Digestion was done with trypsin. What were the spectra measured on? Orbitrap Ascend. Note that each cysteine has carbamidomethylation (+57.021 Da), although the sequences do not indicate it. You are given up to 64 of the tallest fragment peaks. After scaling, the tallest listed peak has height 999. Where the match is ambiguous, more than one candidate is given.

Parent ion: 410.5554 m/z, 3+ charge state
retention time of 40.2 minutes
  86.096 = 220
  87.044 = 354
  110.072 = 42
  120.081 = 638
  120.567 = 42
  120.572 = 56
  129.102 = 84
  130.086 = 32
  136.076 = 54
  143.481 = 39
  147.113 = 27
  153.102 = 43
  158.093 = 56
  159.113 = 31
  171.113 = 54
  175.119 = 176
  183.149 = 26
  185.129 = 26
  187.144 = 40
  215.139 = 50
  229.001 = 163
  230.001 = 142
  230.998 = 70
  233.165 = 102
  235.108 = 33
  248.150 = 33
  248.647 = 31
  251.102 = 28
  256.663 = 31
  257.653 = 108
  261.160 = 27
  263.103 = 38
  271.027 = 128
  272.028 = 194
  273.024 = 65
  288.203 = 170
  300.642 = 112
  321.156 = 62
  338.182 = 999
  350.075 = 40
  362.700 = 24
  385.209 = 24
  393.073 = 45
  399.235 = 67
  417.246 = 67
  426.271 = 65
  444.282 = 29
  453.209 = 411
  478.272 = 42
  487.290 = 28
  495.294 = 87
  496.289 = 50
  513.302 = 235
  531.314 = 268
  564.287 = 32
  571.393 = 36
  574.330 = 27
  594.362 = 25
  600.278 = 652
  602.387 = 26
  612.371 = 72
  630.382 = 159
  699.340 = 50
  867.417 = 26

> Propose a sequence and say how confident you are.
- KTLTSVFDYR - firm, 99%

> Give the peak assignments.
175.119 [y1], 338.182 [y2], 453.209 [y3], 600.278 [y4], 300.642 [y4^2+], 699.340 [y5], 444.282 [b4], 531.314 [b5], 630.382 [b6], 158.093 [y1-NH3], 321.156 [y2-NH3], 426.271 [b4-H2O], 513.302 [b5-H2O], 612.371 [b6-H2O], 602.387 [a6], 187.144 [TL-CO internal], 215.139 [TL internal], 235.108 [FD-CO internal], 263.103 [FD internal], 86.096 [imm. L/I], 120.081 [imm. F], 136.076 [imm. Y]

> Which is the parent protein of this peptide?
Condensin complex subunit dpy-26 (dpy-26, G5EGE9), residues 1067 to 1076.

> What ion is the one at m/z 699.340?
m/z 699.340 is identified as y5, representing the last 5 residues (VFDYR), charge 1+.

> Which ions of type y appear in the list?
y1, y2, y3, y4 and y5.

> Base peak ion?
m/z 338.182 is identified as y2, representing the last 2 residues (YR), charge 1+.